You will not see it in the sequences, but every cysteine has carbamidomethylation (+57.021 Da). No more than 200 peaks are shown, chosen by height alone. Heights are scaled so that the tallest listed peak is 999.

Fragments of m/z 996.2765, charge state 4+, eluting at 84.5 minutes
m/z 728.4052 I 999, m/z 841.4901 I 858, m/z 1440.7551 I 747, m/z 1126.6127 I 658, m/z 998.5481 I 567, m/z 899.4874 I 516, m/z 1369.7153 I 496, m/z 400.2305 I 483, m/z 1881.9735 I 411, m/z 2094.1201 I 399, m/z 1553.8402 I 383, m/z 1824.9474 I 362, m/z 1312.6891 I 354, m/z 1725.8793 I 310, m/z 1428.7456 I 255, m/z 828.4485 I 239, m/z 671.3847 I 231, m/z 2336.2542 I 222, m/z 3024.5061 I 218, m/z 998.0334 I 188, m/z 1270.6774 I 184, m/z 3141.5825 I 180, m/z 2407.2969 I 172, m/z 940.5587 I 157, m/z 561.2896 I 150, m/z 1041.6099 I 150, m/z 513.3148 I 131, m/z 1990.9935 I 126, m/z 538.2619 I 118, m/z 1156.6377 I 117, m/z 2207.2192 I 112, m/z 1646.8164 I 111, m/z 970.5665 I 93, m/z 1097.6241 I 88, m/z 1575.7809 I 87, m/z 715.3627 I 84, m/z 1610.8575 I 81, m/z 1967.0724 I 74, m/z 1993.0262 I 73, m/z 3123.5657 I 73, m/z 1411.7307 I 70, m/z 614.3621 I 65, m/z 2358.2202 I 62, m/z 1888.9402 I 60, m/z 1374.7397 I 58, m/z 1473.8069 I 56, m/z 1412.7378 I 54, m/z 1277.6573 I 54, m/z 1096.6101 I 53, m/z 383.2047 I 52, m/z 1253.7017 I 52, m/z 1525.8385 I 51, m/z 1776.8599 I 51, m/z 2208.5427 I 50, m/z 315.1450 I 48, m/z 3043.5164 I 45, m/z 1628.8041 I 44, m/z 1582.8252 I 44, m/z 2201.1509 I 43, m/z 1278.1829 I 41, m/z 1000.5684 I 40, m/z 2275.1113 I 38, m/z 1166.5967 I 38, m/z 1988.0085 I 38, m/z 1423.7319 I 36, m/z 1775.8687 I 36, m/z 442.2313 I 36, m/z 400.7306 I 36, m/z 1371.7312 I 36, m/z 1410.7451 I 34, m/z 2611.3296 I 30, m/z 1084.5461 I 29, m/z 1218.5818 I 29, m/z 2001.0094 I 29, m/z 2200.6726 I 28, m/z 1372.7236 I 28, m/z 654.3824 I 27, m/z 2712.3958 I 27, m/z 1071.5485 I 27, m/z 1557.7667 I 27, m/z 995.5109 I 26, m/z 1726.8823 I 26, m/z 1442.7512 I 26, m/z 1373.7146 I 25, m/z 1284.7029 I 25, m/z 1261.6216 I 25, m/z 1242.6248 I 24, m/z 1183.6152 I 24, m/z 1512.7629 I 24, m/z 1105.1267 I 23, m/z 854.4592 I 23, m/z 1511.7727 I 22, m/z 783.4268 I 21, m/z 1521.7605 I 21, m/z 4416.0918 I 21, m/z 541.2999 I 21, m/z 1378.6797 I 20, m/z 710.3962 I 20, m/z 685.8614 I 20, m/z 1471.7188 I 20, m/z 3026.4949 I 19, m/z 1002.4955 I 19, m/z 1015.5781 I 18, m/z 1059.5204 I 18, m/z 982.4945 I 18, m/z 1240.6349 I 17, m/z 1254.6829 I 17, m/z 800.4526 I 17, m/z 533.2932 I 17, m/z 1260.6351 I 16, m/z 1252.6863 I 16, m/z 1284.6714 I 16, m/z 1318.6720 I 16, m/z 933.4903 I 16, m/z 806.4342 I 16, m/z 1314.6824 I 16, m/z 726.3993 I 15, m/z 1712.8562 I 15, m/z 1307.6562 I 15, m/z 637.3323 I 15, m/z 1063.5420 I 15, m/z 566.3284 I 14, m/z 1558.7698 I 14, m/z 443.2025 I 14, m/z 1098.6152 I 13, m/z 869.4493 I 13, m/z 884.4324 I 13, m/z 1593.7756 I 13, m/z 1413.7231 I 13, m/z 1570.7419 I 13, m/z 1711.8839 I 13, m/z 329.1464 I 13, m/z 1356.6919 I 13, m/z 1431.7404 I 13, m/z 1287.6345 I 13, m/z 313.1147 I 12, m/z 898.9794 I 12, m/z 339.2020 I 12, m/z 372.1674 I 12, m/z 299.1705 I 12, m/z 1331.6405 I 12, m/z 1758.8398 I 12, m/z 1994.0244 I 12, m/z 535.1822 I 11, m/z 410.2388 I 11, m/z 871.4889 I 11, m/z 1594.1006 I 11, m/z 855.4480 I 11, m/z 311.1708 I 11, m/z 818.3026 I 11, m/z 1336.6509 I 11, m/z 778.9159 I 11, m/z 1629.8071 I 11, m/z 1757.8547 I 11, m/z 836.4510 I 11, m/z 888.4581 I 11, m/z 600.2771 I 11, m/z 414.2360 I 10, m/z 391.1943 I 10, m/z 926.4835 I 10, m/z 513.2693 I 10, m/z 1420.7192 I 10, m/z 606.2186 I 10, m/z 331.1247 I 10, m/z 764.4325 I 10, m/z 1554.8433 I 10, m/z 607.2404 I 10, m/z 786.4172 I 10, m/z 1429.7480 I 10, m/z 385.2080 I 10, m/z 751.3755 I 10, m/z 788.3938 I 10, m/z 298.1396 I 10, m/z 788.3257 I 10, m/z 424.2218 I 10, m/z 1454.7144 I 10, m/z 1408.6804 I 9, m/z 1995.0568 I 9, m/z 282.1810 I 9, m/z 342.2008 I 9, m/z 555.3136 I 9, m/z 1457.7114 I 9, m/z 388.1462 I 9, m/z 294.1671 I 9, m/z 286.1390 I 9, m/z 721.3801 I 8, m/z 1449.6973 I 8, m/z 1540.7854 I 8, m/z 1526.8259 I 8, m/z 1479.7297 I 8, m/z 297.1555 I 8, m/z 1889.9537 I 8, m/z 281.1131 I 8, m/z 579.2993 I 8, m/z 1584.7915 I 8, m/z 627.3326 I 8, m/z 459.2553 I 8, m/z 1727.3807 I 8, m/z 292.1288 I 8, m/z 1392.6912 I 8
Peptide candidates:
  RHD[-18.0106]GLPGLAVQWGAIGDVGIVLEAM[+15.9949]GTNDTVIGGTLPQR (0.85)
Elemental formula: C174H281N51O54S
Calculated mass: 3981.0531 Da
Precursor mass error: +6.0 ppm
Matched intensity: 83%
Bonds covered: 32 of 38
Neutral mass: 3981.077 Da
Peak annotations:
286.1390: internal-IGD
294.1671: b2
299.1705: y5-NH3++
313.1147: internal-TND-H2O
315.1450: internal-QW
329.1464: internal-GDVG
331.1247: internal-TND
339.2020: internal-LPQ
342.2008: internal-VLE
372.1674: internal-QWG
383.2047: y3-NH3
385.2080: internal-IGDV
388.1462: internal-GTND
400.2305: y3
443.2025: internal-QWGA
513.3148: y4
533.2932: a5
561.2896: b5
566.3284: internal-PGLAVQ
614.3621: y5
627.3326: y12-NH3++
671.3847: y6
710.3962: y7-H2O
715.3627: b7
728.4052: y7
788.3938: y15++
800.4526: a8
828.4485: b8
841.4901: y8
871.4889: a9
899.4874: b9
940.5587: y9
998.0334: b20++
998.5481: b10
1041.6099: y10
1098.6152: a11
1126.6127: b11
1156.6377: y11
1270.6774: y12
1277.6573: b25++
1284.7029: a12
1312.6891: b12
1356.6919: b27++
1369.7153: b13
1371.7312: y13
1372.7236: y13 isotope
1410.7451: y14-H2O
1411.7307: y14-NH3
1412.7378: y14-NH3 isotope
1413.7231: b28++
1423.7319: b14-NH3
1428.7456: y14
1429.7480: y14 isotope
1440.7551: b14
1512.7629: b30-H2O++
1521.7605: b30++
1525.8385: a15
1553.8402: b15
1554.8433: b15 isotope
1557.7667: y15-H2O
1558.7698: y15-H2O isotope
1575.7809: y15
1582.8252: y16-CH4SO
1610.8575: b16
1628.8041: y16-H2O
1629.8071: y16-H2O isotope
1646.8164: y16
1725.8793: b17
1726.8823: b17 isotope
1757.8547: y17-H2O
1775.8687: y17
1776.8599: y17 isotope
1824.9474: b18
1881.9735: b19
1888.9402: y18
1889.9537: y18 isotope
1967.0724: a20
1988.0085: y19
1995.0568: b20
2094.1201: b21
2207.2192: b22
2336.2542: b23
2407.2969: b24
2611.3296: b26
2712.3958: b27
3024.5061: b30-H2O
3123.5657: b31-H2O
3141.5825: b31

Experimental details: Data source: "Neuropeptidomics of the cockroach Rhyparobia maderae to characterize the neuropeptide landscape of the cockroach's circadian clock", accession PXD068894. Protein digestion was performed with trypsin. The data come from Q Exactive Plus.